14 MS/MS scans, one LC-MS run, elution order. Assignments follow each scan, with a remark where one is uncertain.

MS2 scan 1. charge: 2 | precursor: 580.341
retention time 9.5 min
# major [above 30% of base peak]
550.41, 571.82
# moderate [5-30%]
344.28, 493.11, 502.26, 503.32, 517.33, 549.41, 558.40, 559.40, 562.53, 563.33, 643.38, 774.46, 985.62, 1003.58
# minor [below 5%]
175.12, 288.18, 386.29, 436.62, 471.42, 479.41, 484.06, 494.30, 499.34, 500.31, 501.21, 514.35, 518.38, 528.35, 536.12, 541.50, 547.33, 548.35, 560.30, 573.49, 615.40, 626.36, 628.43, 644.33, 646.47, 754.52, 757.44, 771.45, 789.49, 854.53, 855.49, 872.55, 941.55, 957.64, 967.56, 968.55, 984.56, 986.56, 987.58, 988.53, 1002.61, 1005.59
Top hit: [TMT6plex]-RQEQTLR
Confidence: almost certain
Modifications: a TMT 6/10/11-plex tag on the N-terminus | Protein match: Epiplakin (EPPK1, P58107) | Taxon: Homo sapiens | Order not fixed by the main ion series: Q4-L6
Peak labels: y1 (175.12), b1 (386.29), b2 (514.35), y4 (517.33), y4 iso1 (518.38), precursor-H2O(2+) (571.82), b3-NH3 (626.36), b3 (643.38), b3 iso1 (644.33), y5 (646.47), y6 (774.46), a6 (957.64), b6-NH3 (968.55), b6 (985.62), b6 iso1 (986.56)

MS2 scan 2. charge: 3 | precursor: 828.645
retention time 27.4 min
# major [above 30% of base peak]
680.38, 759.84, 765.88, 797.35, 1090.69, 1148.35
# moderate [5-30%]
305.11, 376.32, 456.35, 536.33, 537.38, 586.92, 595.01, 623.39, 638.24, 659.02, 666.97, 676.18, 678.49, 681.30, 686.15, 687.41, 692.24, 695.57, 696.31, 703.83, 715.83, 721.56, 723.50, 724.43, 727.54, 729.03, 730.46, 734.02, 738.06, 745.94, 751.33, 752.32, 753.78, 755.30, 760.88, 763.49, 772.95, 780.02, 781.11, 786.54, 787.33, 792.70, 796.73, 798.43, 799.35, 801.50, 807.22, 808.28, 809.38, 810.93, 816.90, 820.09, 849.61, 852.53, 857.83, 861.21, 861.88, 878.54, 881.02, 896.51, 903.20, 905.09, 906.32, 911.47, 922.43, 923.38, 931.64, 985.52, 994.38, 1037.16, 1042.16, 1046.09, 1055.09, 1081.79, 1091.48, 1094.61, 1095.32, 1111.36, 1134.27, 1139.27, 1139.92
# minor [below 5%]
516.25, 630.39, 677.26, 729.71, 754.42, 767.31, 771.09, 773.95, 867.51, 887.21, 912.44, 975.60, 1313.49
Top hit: [Acetyl]-M[Oxidation]DPNC[Carbamidomethyl]SC[Carbamidomethyl]ATGGSC[Carbamidomethyl]SC[Carbamidomethyl]ASSC[Carbamidomethyl]K[TMT6plex]
Confidence: almost certain
Modifications: acetylation on the N-terminus, oxidation on M1, carbamidomethylation on C5, carbamidomethylation on C7, carbamidomethylation on C13, carbamidomethylation on C15, carbamidomethylation on C19 and a TMT 6/10/11-plex tag on K20 | Protein match: Metallothionein-1L (MT1L, Q93083) | Taxon: Homo sapiens | Order not fixed by the main ion series: S6-A8, S12-C13, S14-S17
Peak labels: b2 (305.11), y1 (376.32), b4 (516.25), y2 (536.33), y2 iso1 (537.38), y3 (623.39), y9(2+) (638.24), y10(2+) (666.97), b5 (676.18), b5 iso1 (677.26), y11(2+) (695.57), b13(2+) (729.03), y12(2+) (745.94), y15(2+) (905.09), b17-H2O(2+) (922.43), b8 (994.38), y17(2+) (1042.16), b19-H2O(2+) (1046.09), y18(2+) (1090.69), b9 (1095.32), y19(2+) (1148.35)

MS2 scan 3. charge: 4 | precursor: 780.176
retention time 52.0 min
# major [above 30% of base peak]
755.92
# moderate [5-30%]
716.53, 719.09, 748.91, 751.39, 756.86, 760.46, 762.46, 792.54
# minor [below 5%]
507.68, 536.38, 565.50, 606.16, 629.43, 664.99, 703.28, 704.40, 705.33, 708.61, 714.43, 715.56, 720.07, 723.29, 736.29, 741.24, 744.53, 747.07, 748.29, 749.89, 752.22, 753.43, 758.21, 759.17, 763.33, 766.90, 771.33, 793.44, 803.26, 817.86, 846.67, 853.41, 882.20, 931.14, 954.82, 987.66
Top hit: [TMT6plex]-K[TMT6plex]LGAGEGGEASVS[Phospho]PEK[TMT6plex]TSTTSK[TMT6plex]
Confidence: about even
Could also be: [TMT6plex]-K[TMT6plex]LGAGEGGEAS[Phospho]VSPEK[TMT6plex]TSTTSK[TMT6plex], about even
Protein match: Treacle protein (TCOF1, Q13428) | Taxon: Homo sapiens
Peak labels, taking the likeliest candidate: b9(2+) (629.43), b10(2+) (664.99), y9(2+) (719.09), b12-H2O(2+) (748.91), y10-H3PO4(2+) (753.43), precursor-H3PO4(4+) (755.92), b13-H3PO4(2+) (792.54), b15(2+) (954.82)

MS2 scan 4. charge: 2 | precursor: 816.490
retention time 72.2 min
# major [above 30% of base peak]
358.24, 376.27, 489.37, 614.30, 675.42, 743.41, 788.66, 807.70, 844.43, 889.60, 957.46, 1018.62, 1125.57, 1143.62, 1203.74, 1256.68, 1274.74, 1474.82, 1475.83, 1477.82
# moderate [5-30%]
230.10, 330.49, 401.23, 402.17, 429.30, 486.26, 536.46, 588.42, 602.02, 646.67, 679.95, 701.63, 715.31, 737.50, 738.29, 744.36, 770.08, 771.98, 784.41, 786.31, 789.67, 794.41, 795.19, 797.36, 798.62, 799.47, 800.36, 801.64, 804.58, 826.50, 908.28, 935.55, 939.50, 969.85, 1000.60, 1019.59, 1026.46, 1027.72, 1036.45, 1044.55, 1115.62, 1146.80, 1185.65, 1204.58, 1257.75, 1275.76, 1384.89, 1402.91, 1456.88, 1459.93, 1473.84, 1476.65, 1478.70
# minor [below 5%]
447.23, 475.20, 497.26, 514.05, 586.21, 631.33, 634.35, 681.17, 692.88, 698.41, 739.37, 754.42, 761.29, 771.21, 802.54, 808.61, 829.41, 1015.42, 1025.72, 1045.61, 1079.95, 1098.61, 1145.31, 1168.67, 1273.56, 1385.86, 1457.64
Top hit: [TMT6plex]-QAGQETLSVLK[TMT6plex]
Confidence: almost certain
Modifications: a TMT 6/10/11-plex tag on the N-terminus and a TMT 6/10/11-plex tag on K11 | Protein match: Methyltransferase HEMK2 (HEMK2, Q9Y5N5) | Taxon: Homo sapiens | Order not fixed by the main ion series: none
Peak labels: b1 (358.24), y1 (376.27), a2 (401.23), b2 (429.30), b3 (486.26), y2 (489.37), y3 (588.42), b4 (614.30), y4 (675.42), b5 (743.41), b5 iso1 (744.36), y5 (788.66), y5 iso1 (789.67), precursor-H2O(2+) (807.70), b6-H2O (826.50), b6 (844.43), y6 (889.60), b7-H2O (939.50), b7 (957.46), y7-H2O (1000.60), y7 (1018.62), y7 iso1 (1019.59), b8-H2O (1026.46), b8 (1044.55), b8 iso1 (1045.61), a9 (1115.62), b9-H2O (1125.57), b9 (1143.62), y8 (1146.80), y9-H2O (1185.65), y9 (1203.74), y9 iso1 (1204.58), b10 (1256.68), y10 (1274.74), y10 iso1 (1275.76)

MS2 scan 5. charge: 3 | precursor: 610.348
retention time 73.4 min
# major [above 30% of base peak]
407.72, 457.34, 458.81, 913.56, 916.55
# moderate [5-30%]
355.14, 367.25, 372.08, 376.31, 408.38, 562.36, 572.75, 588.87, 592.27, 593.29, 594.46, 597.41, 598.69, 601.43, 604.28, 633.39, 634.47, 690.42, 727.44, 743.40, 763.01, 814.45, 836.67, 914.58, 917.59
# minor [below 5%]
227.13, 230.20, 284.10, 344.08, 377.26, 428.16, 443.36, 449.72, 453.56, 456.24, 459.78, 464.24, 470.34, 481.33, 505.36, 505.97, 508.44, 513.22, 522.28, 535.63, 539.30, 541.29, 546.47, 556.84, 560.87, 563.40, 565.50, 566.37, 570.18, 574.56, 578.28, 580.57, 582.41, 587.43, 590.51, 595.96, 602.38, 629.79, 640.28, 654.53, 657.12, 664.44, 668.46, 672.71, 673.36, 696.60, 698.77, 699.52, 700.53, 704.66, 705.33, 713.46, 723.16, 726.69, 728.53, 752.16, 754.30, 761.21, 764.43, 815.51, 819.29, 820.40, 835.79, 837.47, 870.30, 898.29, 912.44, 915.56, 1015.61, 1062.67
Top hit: [TMT6plex]-SQAAVGAVPEGAWK[TMT6plex]
Confidence: almost certain
Modifications: a TMT 6/10/11-plex tag on the N-terminus and a TMT 6/10/11-plex tag on K14 | Protein match: Polyamine-transporting ATPase 13A2 (ATP13A2, Q9NQ11) | Taxon: Homo sapiens | Order not fixed by the main ion series: S1-A4, V5-G6, P9-E10
Peak labels: y1 (376.31), y1 iso1 (377.26), b7(2+) (407.72), b8(2+) (457.34), y6(2+) (458.81), y2 (562.36), y2 iso1 (563.40), b4 (587.43), b11(2+) (598.69), y3 (633.39), b12(2+) (634.47), b5-H2O (668.46), y4 (690.42), b13(2+) (727.44), b6 (743.40), b7 (814.45), b7 iso1 (815.51), b8 (913.56), b8 iso1 (914.58), y6 (916.55), y6 iso1 (917.59), y7 (1015.61)

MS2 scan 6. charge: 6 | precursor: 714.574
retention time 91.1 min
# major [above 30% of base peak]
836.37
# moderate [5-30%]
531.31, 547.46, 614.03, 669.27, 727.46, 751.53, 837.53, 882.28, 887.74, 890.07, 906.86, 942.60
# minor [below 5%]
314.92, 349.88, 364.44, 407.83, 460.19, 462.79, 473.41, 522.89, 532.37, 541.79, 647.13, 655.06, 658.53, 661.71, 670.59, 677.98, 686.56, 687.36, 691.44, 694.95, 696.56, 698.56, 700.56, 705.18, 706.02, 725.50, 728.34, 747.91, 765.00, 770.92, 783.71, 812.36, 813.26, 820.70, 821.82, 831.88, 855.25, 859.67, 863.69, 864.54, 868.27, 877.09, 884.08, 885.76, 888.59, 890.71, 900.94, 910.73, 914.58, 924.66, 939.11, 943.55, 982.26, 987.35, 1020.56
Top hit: [TMT6plex]-ETAPVSQPENK[TMT6plex]PESK[TMT6plex]PGPVGPELPPGHIPIQVIR
Confidence: highly likely
Modifications: a TMT 6/10/11-plex tag on the N-terminus, a TMT 6/10/11-plex tag on K11 and a TMT 6/10/11-plex tag on K15 | Protein match: BAG family molecular chaperone regulator 3 (BAG3, O95817) | Taxon: Homo sapiens | Order not fixed by the main ion series: E1-A3, P4-V5, S6-Q7, P8-K15, P16-L23, P24-I28, P29-R34
Peak labels: b3 (531.31), b3 iso1 (532.37), y11(2+) (614.03), y6 (725.50), b5 (727.46), b5 iso1 (728.34), b7 (942.60), b7 iso1 (943.55), y19(2+) (987.35)

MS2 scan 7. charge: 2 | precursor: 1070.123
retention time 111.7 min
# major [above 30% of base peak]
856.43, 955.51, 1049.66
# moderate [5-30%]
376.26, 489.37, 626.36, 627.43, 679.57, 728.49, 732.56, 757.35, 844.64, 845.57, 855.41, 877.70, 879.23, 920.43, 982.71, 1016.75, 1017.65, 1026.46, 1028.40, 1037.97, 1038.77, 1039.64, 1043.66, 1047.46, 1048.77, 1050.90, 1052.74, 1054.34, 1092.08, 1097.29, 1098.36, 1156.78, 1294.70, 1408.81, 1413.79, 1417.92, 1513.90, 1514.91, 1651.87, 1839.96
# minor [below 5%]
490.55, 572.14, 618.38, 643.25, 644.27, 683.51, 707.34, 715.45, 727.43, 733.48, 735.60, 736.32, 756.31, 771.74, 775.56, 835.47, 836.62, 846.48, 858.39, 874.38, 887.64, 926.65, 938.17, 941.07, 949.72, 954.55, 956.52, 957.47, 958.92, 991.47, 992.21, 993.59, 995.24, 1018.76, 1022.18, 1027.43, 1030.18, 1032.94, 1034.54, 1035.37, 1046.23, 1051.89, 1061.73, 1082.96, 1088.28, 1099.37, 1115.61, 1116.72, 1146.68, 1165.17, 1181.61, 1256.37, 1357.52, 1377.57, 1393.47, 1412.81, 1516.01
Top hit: [TMT6plex]-APIDTPTQQLIQDIK[TMT6plex]
Confidence: highly likely
Modifications: a TMT 6/10/11-plex tag on the N-terminus and a TMT 6/10/11-plex tag on K15 | Protein match: Unconventional myosin-X (MYO10, Q9HD67) | Taxon: Homo sapiens | Order not fixed by the main ion series: P2-D4, P6-Q9, Q12-D13
Peak labels: y1 (376.26), y2 (489.37), y2 iso1 (490.55), b4 (626.36), y4-NH3 (715.45), b5 (727.43), y4 (732.56), y11(2+) (757.35), y5 (845.57), y5 iso1 (846.48), y14(2+) (920.43), b9 (1181.61), b10 (1294.70), y10 (1412.81), y11 (1513.90)

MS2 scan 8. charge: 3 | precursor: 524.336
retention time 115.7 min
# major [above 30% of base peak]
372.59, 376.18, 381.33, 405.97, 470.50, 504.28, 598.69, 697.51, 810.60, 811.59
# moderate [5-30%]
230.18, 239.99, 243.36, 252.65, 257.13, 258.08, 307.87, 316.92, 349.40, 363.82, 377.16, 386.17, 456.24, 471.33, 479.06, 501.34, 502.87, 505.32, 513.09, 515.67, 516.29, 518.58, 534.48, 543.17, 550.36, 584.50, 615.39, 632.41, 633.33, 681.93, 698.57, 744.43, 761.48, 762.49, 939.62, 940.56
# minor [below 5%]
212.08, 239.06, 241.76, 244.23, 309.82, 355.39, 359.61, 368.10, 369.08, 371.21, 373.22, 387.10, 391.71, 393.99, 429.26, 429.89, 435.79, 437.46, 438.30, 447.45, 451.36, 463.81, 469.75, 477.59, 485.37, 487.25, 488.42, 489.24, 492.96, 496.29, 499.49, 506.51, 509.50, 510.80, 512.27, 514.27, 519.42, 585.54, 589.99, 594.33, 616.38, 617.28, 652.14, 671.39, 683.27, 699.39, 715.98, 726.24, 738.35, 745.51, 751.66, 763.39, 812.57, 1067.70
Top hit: [TMT6plex]-LLQLIEQQK[TMT6plex]
Confidence: almost certain
Modifications: a TMT 6/10/11-plex tag on the N-terminus and a TMT 6/10/11-plex tag on K9 | Protein match: Spindle and centriole-associated protein 1 (SPICE1, Q8N0Z3) | Taxon: Homo sapiens | Order not fixed by the main ion series: L1-Q3
Peak labels: y3(2+) (316.92), b4(2+) (349.40), y1 (376.18), y1 iso1 (377.16), y4(2+) (381.33), b5(2+) (405.97), b6(2+) (470.50), y2 (504.28), y2 iso1 (505.32), precursor-H2O(3+) (518.58), b7(2+) (534.48), b3 (584.50), b8(2+) (598.69), y3 (632.41), y3 iso1 (633.33), b4 (697.51), b4 iso1 (698.57), y4-NH3 (744.43), y4-NH3 iso1 (745.51), y4 (761.48), y4 iso1 (762.49), b5 (810.60), b5 iso1 (811.59), b6 (939.62), b7 (1067.70)

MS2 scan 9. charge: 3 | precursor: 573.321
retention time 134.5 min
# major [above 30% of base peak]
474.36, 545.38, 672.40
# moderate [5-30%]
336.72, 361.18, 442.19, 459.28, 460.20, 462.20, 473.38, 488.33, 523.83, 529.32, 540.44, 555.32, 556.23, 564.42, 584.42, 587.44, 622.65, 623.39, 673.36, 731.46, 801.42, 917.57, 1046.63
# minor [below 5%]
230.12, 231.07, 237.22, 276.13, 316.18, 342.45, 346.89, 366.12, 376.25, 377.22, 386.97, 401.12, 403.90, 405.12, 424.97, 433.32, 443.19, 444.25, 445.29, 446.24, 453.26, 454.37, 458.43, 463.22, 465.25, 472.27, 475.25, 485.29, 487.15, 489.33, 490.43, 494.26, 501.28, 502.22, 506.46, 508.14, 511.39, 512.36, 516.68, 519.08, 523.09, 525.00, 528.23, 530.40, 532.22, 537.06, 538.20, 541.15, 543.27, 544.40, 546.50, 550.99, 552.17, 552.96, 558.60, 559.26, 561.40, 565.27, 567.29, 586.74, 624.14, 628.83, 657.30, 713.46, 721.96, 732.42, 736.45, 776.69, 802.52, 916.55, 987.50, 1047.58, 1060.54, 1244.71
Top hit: [TMT6plex]-LLQFWEPLGETR
Confidence: almost certain
Modifications: a TMT 6/10/11-plex tag on the N-terminus | Protein match: Xylosyltransferase 2 (XYLT2, Q9H1B5) | Taxon: Homo sapiens | Order not fixed by the main ion series: L1-Q3, P7-L8, G9-E10, T11-R12
Peak labels: y2 (276.13), y6(2+) (336.72), b5(2+) (459.28), y4 (462.20), y8(2+) (494.26), b6(2+) (523.83), b3 (584.42), y6 (672.40), y6 iso1 (673.36), b10(2+) (721.96), b4 (731.46), b4 iso1 (732.42), y7 (801.42), y7 iso1 (802.52), b5 (917.57), y8 (987.50), b6 (1046.63), b6 iso1 (1047.58)

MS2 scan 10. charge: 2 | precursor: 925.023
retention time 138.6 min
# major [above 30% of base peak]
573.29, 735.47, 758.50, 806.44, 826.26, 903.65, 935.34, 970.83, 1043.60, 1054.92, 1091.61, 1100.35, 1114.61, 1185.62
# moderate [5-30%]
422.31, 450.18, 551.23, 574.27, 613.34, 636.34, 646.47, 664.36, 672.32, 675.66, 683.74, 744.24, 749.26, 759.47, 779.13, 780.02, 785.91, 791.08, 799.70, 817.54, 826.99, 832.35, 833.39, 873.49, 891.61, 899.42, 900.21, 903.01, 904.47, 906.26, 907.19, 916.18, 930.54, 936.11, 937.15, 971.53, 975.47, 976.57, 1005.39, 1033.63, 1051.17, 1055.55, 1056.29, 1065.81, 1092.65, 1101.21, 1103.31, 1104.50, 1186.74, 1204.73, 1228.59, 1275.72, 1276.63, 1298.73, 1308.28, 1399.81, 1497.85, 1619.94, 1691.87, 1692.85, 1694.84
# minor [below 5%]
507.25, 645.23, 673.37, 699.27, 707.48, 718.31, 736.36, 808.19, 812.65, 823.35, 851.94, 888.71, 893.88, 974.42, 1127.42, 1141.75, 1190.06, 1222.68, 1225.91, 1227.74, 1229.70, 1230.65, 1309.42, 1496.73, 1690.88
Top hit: [TMT6plex]-GYTLAALGDLAQTLGR
Confidence: almost certain
Modifications: a TMT 6/10/11-plex tag on the N-terminus | Protein match: Zinc finger HIT domain-containing protein 2 (ZNHIT2, Q9UHR6) | Taxon: Homo sapiens | Order not fixed by the main ion series: G1-Y2, Q12-R16
Peak labels: a2 (422.31), b2 (450.18), b3 (551.23), y5 (574.27), a4 (636.34), y6 (645.23), b4-H2O (646.47), b4 (664.36), a5 (707.48), b5 (735.47), b5 iso1 (736.36), y7 (758.50), y7 iso1 (759.47), b6 (806.44), y8 (873.49), a7 (891.61), precursor-H2O(2+) (916.18), y9 (930.54), b8 (976.57), y10 (1043.60), b9 (1091.61), b9 iso1 (1092.65), y11 (1114.61), y12 (1185.62), b10 (1204.73), b11 (1275.72), b11 iso1 (1276.63), y13 (1298.73), y14 (1399.81)

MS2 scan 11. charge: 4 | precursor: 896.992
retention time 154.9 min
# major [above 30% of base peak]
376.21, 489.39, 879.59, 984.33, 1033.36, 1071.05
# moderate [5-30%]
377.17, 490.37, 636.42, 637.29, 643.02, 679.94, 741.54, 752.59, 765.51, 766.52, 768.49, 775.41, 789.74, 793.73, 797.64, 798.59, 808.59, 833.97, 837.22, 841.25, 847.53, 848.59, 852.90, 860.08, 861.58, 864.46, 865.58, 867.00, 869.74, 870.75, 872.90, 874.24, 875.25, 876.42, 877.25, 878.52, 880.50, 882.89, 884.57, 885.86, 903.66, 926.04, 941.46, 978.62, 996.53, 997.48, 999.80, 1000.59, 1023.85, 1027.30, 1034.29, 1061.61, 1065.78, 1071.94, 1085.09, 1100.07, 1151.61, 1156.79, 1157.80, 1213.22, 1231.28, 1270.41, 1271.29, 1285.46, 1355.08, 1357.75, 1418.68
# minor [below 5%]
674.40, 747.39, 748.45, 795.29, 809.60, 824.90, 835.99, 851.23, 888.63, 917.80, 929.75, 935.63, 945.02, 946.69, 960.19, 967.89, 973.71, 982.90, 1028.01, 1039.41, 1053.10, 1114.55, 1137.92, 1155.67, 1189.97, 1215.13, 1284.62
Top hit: [TMT6plex]-NSTELSEM[Oxidation]FPVLPGSHLLLNNPALEFIK[TMT6plex]
Confidence: almost certain
Modifications: a TMT 6/10/11-plex tag on the N-terminus, oxidation on M8 and a TMT 6/10/11-plex tag on K28 | Protein match: DNA polymerase epsilon catalytic subunit A (POLE, Q07864) | Taxon: Homo sapiens | Order not fixed by the main ion series: N1-F9, P10-V11, P13-L18, L19-N20, P22-A23
Peak labels: y1 (376.21), y1 iso1 (377.17), y2 (489.39), y2 iso1 (490.37), y3 (636.42), y3 iso1 (637.29), y4 (765.51), y4 iso1 (766.52), b12(2+) (797.64), b14-H2O(2+) (865.58), y5 (878.52), y17(2+) (1053.10), b18(2+) (1100.07), y19(2+) (1151.61), b20(2+) (1213.22), b21(2+) (1270.41), b9 (1284.62)

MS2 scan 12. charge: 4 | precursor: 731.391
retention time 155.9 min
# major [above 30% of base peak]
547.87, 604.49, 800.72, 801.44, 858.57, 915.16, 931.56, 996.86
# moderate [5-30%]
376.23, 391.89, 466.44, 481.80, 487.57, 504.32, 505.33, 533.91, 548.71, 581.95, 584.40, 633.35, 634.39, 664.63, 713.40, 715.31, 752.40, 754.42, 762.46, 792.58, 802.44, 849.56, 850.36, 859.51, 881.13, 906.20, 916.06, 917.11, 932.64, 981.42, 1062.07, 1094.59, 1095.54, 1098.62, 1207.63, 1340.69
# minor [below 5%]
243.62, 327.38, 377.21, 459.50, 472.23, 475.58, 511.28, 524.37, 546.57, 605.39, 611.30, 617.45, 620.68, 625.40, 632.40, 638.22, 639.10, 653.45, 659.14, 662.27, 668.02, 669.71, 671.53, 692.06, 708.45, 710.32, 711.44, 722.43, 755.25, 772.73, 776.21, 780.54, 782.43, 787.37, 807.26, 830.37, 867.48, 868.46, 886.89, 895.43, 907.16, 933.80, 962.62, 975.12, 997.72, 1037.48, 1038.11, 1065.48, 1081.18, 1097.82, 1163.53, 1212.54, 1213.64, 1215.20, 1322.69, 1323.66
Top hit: [TMT6plex]-QILSEMYIDPDLLAELSEEQK[TMT6plex]
Confidence: almost certain
Modifications: a TMT 6/10/11-plex tag on the N-terminus and a TMT 6/10/11-plex tag on K21 | Protein match: SH2 domain-containing protein 4A (SH2D4A, Q9H788) | Taxon: Homo sapiens | Order not fixed by the main ion series: Q1-L3, D11-L13, A14-E15
Peak labels: y1 (376.23), y1 iso1 (377.21), b6(2+) (466.44), y2 (504.32), b7(2+) (547.87), y8(2+) (581.95), b3 (584.40), b8(2+) (604.49), y3 (633.35), y3 iso1 (634.39), b4-H2O (653.45), b4 (671.53), y11(2+) (752.40), y4 (762.46), b5-H2O (782.43), y12(2+) (800.72), y5 (849.56), y13(2+) (858.57), b13(2+) (881.13), y14(2+) (915.16), b6 (931.56), b6 iso1 (932.64), y6 (962.62), b15(2+) (981.42), y15(2+) (996.86), y16(2+) (1062.07), b7 (1094.59), b7 iso1 (1095.54), b8 (1207.63), b9 (1322.69), b9 iso1 (1323.66)

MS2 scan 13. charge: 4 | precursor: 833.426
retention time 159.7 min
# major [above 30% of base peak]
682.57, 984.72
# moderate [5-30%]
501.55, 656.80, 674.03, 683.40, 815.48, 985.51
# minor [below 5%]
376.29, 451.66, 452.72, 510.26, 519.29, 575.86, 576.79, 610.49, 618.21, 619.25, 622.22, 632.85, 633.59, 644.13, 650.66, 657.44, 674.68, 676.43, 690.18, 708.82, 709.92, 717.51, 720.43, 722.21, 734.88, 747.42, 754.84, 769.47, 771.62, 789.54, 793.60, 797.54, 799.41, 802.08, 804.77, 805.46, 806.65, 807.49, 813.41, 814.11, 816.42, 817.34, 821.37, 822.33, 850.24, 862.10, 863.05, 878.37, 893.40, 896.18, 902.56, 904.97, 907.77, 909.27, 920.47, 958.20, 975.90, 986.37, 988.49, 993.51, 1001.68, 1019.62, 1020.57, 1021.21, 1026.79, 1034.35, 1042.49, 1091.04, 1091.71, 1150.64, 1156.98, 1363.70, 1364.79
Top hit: [TMT6plex]-VDYILSVMNVPDFDFPPEFYEHAK[TMT6plex]
Confidence: almost certain
Modifications: a TMT 6/10/11-plex tag on the N-terminus and a TMT 6/10/11-plex tag on K24 | Protein match: Guanine nucleotide-binding protein G(s) subunit alpha isoforms short (GNAS, P63092) | Taxon: Homo sapiens | Order not fixed by the main ion series: V1-I4, L5-V7, P11-D14, P16-K24
Peak labels: y14(3+) (656.80), y9(2+) (674.03), b10(2+) (682.57), b4 (720.43), y10(2+) (747.42), b5-H2O (815.48), b6-H2O (902.56), y14(2+) (984.72), b7 (1019.62), b7 iso1 (1020.57), y15(2+) (1034.35), y16(2+) (1091.04), b10 (1363.70), b10 iso1 (1364.79)

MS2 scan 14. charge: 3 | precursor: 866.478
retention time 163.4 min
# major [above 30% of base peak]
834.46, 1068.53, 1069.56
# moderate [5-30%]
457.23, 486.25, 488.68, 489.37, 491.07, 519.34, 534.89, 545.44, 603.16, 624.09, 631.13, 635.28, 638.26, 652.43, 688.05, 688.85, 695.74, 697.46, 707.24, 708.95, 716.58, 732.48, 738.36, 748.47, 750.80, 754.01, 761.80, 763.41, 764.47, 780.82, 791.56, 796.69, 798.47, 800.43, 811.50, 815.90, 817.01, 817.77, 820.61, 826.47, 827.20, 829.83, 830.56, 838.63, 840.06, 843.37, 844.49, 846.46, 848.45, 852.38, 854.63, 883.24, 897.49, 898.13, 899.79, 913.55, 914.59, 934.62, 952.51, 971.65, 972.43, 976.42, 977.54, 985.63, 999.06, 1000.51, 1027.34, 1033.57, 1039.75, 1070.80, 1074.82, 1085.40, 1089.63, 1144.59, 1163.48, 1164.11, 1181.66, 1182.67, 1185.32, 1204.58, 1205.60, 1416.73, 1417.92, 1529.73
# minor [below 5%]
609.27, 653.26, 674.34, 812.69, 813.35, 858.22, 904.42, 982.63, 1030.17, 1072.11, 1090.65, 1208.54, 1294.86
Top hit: [TMT6plex]-EEFLDLLDVLLPHAQTYVPR
Confidence: almost certain
Modifications: a TMT 6/10/11-plex tag on the N-terminus | Protein match: U6 snRNA phosphodiesterase 1 (USB1, Q9BQ65) | Taxon: Homo sapiens | Order not fixed by the main ion series: E1-L4, D5-L6, V9-L10, Q15-V18, P19-R20
Peak labels: y8(2+) (486.25), y9(2+) (534.89), y5 or b3 (635.28), y12(2+) (697.46), b10(2+) (708.95), b4 (748.47), y6 (763.41), y6 iso1 (764.47), y14(2+) (811.50), y7 (834.46), b6 (976.42), y9 (1068.53), y9 iso1 (1069.56), b7 (1089.63), b7 iso1 (1090.65), b18(2+) (1164.11), y10 (1181.66), y10 iso1 (1182.67), b8 (1204.58), b8 iso1 (1205.60), b10 (1416.73), b10 iso1 (1417.92), b11 (1529.73)

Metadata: Sample source (organism): Homo sapiens. The sample: fraction: 5. Protein cleavage by trypsin. Fragmentation by CID; spectra measured on Orbitrap Fusion Lumos. Expect fragment mass errors of up to 0.5 m/z.